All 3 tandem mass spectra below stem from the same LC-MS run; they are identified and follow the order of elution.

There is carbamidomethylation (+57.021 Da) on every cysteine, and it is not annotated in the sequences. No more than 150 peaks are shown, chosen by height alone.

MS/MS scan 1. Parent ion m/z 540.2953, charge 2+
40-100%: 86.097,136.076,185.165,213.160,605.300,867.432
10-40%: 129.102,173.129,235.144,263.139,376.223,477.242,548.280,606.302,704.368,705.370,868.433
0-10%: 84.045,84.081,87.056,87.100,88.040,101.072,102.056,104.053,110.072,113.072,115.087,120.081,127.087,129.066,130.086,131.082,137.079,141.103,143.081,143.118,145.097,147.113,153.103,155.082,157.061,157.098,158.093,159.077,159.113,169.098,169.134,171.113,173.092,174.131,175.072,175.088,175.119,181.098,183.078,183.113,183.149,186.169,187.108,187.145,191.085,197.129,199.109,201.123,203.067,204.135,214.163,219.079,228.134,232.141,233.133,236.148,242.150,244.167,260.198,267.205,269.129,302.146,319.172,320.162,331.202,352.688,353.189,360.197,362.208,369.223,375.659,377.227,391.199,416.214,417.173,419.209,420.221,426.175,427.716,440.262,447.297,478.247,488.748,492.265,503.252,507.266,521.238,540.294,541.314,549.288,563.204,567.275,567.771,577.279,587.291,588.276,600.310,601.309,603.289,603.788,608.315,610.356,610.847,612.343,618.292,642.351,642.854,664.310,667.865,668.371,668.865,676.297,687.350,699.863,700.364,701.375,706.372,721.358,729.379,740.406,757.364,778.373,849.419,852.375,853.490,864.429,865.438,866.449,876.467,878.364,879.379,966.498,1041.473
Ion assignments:
86.097,L/I immonium
87.100,L/I immonium iso1
101.072,int. GA-CO
129.066,int. GA
129.102,int. VG-CO
131.082,int. GT-CO
136.076,Y immonium
137.079,Y immonium iso1
157.098,int. VG
158.093,y1-NH3
159.077,int. GT
175.119,y1
185.165,a2
186.169,a2 iso1
213.160,b2
214.163,b2 iso1
228.134,int. VGA
232.141,y2
235.144,int. VY-CO
236.148,int. VY-CO iso1
263.139,int. VY
302.146,y3-NH3
319.172,y3
320.162,int. YVG
352.688,y8(2+)
362.208,int. VYV
376.223,b3
377.227,b3 iso1
391.199,int. YVGA
420.221,y4
477.242,y5
478.247,y5 iso1
540.294,p(2+)
548.280,y6
549.288,y6 iso1
587.291,y7-H2O
588.276,y7-NH3
605.300,y7
606.302,y7 iso1
704.368,y8
705.370,y8 iso1
706.372,y8 iso2
849.419,y9-H2O
867.432,y9
868.433,y9 iso1
966.498,y10
Possible peptides:
* LVYVGAGTSGR [high, 99%]
Chemical formula: C47H78N14O15
Measured neutral mass: 1078.576 Da

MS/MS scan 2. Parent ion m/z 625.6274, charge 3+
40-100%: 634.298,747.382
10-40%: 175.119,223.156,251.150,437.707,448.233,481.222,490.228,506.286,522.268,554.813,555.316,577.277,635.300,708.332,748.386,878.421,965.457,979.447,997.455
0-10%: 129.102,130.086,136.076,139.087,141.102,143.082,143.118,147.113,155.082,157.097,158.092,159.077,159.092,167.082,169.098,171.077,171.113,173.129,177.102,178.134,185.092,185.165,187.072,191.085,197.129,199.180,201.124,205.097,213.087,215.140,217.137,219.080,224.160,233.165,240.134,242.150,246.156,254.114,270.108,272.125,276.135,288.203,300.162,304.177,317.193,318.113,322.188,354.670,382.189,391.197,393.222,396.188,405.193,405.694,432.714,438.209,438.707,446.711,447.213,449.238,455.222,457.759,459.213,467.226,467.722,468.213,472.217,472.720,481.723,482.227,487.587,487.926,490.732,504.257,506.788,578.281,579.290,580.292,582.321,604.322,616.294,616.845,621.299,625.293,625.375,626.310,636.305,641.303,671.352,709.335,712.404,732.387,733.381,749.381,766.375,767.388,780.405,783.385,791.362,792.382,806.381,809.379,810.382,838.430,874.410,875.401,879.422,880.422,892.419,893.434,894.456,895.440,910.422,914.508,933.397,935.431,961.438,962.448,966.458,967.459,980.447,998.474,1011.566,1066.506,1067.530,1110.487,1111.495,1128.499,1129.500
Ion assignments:
143.082,int. AA
143.118,int. LG-CO
158.092,y1-NH3
159.077,int. EG-CO
171.113,int. LG
175.119,y1
187.072,int. EG
191.085,int. SM-CO
219.080,int. SM
223.156,a2
224.160,a2 iso1
246.156,y2
251.150,b2
254.114,int. AAE-H2O
272.125,int. AAE
304.177,b3-H2O
317.193,y3
318.113,int. GEM
322.188,b3
354.670,b7(2+)
393.222,b4
396.188,b8-H2O(2+)
405.193,b8(2+)
405.694,b8(2+) iso1
446.711,b9-H2O(2+)
447.213,b9-H2O(2+) iso1
448.233,y4
449.238,y4 iso1
490.228,b10-H2O(2+)
490.732,b10-H2O(2+) iso1
504.257,b5-H2O
522.268,b5
577.277,y5
578.281,y5 iso1
579.290,b6
580.292,b6 iso1
616.294,y6-H2O
621.299,b12(2+)
634.298,y6
635.300,y6 iso1
636.305,y6 iso2
708.332,b7
709.335,b7 iso1
747.382,y7
748.386,y7 iso1
791.362,b8-H2O
809.379,b8
810.382,b8 iso1
878.421,y8
879.422,y8 iso1
880.422,y8 iso2
892.419,b9-H2O
910.422,b9
965.457,y9
966.458,y9 iso1
967.459,y9 iso2
979.447,b10-H2O
980.447,b10-H2O iso1
997.455,b10
1066.506,y10
1110.487,b11-H2O
1111.495,b11-H2O iso1
1128.499,b11
1129.500,b11 iso1
Possible peptides:
* HIAAEGETTSMLGEMAAR [high, 99%]
Chemical formula: C76H127N23O28S2
Measured neutral mass: 1873.860 Da

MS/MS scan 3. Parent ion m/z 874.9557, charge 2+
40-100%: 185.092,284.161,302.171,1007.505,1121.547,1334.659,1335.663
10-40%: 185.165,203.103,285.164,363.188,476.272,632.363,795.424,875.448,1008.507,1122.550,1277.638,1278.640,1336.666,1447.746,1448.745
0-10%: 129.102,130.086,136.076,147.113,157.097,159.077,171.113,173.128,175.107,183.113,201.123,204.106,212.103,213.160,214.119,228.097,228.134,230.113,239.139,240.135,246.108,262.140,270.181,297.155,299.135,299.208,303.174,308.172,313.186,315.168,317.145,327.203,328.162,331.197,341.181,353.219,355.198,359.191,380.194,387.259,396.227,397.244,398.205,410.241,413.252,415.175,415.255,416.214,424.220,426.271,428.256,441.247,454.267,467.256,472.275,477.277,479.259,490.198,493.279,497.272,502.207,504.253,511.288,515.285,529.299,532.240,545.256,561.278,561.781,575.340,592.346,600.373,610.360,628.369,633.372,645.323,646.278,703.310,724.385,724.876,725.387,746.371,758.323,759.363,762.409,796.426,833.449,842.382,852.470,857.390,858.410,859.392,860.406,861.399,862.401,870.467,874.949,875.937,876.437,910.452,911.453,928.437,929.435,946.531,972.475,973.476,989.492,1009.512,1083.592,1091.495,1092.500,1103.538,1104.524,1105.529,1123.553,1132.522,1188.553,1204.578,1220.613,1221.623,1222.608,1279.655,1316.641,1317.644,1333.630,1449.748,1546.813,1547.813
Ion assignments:
129.102,y1-H2O
130.086,y1-NH3
136.076,Y immonium
147.113,y1
157.097,int. GV
171.113,int. IG
173.128,int. TV-CO
175.107,a2
183.113,int. TV-H2O
185.092,b2-H2O
185.165,int. VI-CO
201.123,int. TV
203.103,b2
204.106,b2 iso1
212.103,int. NP
213.160,int. VI
214.119,int. VN
228.134,int. IGG
262.140,y2
270.181,int. VIG
284.161,b3-H2O
285.164,b3-H2O iso1
302.171,b3
303.174,b3 iso1
327.203,int. VIGG
328.162,int. GGVN
363.188,y3
387.259,a4
397.244,b4-H2O
415.255,b4
454.267,b5-H2O
472.275,b5
476.272,y4
477.277,y4 iso1
504.253,y9(2+)
511.288,b6-H2O
529.299,b6
532.240,int. PDYGV
561.278,y10(2+)
561.781,y10(2+) iso1
575.340,y5
600.373,a7
610.360,b7-H2O
628.369,b7
632.363,y6
633.372,y6 iso1
645.323,int. PDYGVL
795.424,y7
796.426,y7 iso1
910.452,y8
911.453,y8 iso1
989.492,y9-H2O
1007.505,y9
1008.507,y9 iso1
1009.512,y9 iso2
1103.538,y10-H2O
1104.524,y10-NH3
1105.529,y10-NH3 iso1
1121.547,y10
1122.550,y10 iso1
1123.553,y10 iso2
1220.613,y11
1221.623,y11 iso1
1277.638,y12
1278.640,y12 iso1
1316.641,y13-H2O
1317.644,y13-H2O iso1
1334.659,y13
1335.663,y13 iso1
1336.666,y13 iso2
1447.746,y14
1448.745,y14 iso1
1449.748,y14 iso2
1546.813,y15
1547.813,y15 iso1
Possible peptides:
* TTVIGGVNPDYGVLTDK [high, 99%]
Chemical formula: C77H125N19O27
Measured neutral mass: 1747.897 Da

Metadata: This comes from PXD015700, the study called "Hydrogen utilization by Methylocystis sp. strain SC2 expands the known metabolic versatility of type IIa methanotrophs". The sample under study is from Methylocystis hydrogenophila. Protease used: trypsin. Instrument = Q Exactive.